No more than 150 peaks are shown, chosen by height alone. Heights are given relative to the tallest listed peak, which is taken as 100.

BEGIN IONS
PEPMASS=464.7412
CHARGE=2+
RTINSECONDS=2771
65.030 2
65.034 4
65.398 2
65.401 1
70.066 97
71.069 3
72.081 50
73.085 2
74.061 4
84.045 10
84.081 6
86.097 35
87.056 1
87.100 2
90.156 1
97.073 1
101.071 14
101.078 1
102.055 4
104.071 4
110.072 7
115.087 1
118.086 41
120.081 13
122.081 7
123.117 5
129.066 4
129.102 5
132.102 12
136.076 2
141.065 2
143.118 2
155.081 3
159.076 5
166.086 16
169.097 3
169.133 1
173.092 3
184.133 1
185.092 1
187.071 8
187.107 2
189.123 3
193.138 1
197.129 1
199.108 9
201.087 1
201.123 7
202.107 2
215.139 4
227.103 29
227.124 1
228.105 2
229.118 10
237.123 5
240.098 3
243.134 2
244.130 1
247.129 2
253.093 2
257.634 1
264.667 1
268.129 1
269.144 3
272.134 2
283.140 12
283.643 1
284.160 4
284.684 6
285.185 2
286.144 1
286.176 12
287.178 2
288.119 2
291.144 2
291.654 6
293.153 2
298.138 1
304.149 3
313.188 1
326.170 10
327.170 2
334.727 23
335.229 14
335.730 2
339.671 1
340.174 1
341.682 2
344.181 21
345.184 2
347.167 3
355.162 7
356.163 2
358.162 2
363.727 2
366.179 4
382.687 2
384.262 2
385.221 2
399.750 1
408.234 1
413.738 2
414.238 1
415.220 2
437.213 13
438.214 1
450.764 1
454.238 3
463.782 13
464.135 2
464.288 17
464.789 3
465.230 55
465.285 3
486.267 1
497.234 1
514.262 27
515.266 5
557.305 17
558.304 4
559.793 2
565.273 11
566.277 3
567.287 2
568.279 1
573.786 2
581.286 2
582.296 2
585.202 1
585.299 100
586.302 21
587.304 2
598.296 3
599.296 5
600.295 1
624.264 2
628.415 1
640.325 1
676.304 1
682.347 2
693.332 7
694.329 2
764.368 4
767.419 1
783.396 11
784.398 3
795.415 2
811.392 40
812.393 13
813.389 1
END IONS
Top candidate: RDLEAPEV
How sure: 99%
Modified residues: none
Molecular formula: C39H65N11O15
Precursor mass error: +1.8 ppm
Source protein: Large proline-rich protein BAG6 (BAG6, P46379)
Position in protein: 1087-1094
Explained peaks:
| m/z | ion |
|---|---|
| 585.299 | b5 |
| 70.066 | imm(P) |
| 72.081 | imm(V) |
| 118.086 | y1 |
| 811.392 | b7 |
| 86.097 | imm(L/I) |
| 227.103 | PE internal |
| 514.262 | b4 |
| 344.181 | y3 |
| 586.302 | b5 13C |
| 557.305 | a5 |
| 812.393 | b7 13C |
| 783.396 | a7 |
| 84.045 | imm(E-H2O) |
| 326.170 | y3-H2O |
| 229.118 | y2-H2O |
| 199.108 | PE-CO internal |
| 515.266 | b4 13C |
| 558.304 | a5 13C |
| 102.055 | imm(E) |
| 215.139 | LE-CO internal |
| 784.398 | a7 13C |
| 169.097 | AP internal |
| 71.069 | imm(P) 13C |
| 173.092 | EA-CO internal |
| 87.100 | imm(L/I) 13C |
| 341.682 | b6^2+ |
| 345.184 | y3 13C |
| 243.134 | LE internal |
| 358.162 | DLE internal |
| 415.220 | y4 |
| 272.134 | b2 |
| 587.304 | b5 13C2 |
| 228.105 | PE internal 13C |
| 682.347 | b6 |
| 327.170 | y3-H2O 13C |
| 247.129 | y2 |
| 385.221 | b3 |
| 293.153 | b5^2+ |
| 73.085 | imm(V) 13C |
| 201.087 | EA internal |
| 486.267 | a4 |
| 298.138 | EAP internal |
| 497.234 | b4-NH3 |
| 257.634 | b4^2+ |
| 568.279 | b5-NH3 |

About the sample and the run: Sample origin: Homo sapiens. Sample conditions: strain: HMy2.C1R transfected with HLA-B*40:02; material: B lymphoblastoid cells; extract: HLA class I-bound peptides (W6/32 immunoaffinity, acid elution). No protease was added before measurement. Instrument used: Q Exactive. Fragmentation used: HCD.